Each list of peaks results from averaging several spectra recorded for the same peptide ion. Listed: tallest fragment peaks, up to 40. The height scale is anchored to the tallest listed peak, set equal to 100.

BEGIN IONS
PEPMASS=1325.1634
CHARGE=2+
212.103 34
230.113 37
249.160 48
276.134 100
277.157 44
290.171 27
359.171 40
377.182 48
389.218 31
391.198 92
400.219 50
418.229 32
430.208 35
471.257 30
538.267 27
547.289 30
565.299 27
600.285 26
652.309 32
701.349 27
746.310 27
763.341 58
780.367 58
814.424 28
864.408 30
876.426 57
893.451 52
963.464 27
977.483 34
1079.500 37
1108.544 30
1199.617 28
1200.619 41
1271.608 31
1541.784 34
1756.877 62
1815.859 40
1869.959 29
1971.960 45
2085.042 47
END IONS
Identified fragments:
276.134  int FQ
391.198  b3
1756.877  y16
763.341  b6-NH3
780.367  b6
876.426  b7-NH3
893.451  b7
400.219  y4-H2O
249.160  a2
377.182  int FQT
2085.042  b18
1971.960  b17
277.157  b2
359.171  int FQT-H2O
1815.859  b15
230.113  int QT
212.103  int QT-H2O
1541.784  y14
418.229  y4
652.309  b5
1271.608  b10
389.218  int IFQ
547.289  y5-H2O
1108.544  b9
1869.959  y17
963.464  b8-NH3
290.171  y3
538.267  b4
565.299  y5
Possible identities:
1. YLNFNQLSQYTEKADGVIFQTAV (confidence 0.99)
Molecular formula: C121H181N29O38
Protein: Aconitate hydratase B (acnB, P36683)
Location: 843-865
Organism: Escherichia coli

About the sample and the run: Sample species: Escherichia coli. The experiment used HCD for fragmentation.